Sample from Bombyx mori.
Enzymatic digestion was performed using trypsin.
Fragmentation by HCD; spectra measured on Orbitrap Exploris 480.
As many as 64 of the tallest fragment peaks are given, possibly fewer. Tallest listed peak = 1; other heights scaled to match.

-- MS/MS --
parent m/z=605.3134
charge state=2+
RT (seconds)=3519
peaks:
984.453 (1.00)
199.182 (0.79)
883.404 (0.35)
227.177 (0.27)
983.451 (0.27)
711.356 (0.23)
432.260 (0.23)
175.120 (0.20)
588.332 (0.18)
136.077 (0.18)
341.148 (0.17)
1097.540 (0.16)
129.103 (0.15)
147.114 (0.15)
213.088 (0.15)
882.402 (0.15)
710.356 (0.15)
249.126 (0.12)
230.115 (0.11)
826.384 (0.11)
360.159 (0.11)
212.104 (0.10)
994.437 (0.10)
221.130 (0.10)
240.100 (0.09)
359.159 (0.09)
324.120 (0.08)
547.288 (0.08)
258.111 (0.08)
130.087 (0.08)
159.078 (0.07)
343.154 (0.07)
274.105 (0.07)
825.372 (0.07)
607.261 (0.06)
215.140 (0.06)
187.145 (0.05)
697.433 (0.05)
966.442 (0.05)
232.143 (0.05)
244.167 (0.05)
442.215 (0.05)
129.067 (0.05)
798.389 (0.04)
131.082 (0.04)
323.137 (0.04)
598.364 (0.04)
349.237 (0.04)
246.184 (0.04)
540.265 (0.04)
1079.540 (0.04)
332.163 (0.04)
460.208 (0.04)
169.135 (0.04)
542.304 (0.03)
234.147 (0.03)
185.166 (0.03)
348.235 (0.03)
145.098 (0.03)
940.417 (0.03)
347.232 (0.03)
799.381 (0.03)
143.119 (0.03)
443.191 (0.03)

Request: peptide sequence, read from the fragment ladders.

The neutral mass is 1208.612 Da for the 2+ precursor at m/z 605.3134.

y series (read from the C-terminus; start 19.018, water plus a proton):
y1 175.120: +156.102 = R
y 432.260: +257.140 = a gap, perhaps E + K, or R + T
y 547.288: +115.028 = D
y 710.356: +163.068 = Y
y 825.372: +115.016 = D
y 882.402: +57.030 = G
y 983.451: +101.049 = T
Gap from the last y ion to MH+: 226.17 = a mass that would fit L/I + L/I

That gives <gap 226.17>TGDYD<gap 257.140>R; these steps do not settle the rest.

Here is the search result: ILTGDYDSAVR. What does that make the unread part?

IL accounts for the 226.17 gap (calc. 226.168).
SAV accounts for the 257.140 gap (calc. 257.138).
Total: 1208.604 Da calculated, 1208.612 Da from the precursor.

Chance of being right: 0.99
Fragment matches:
Y immonium	136.077
y(1)	175.120
a(2)	199.182
b(2)	227.177
int(TGD)	274.105
y(4)	432.260
y(5)	547.288
y(6)	710.356
y(7)	825.372
y(8)	882.402
y(9)	983.451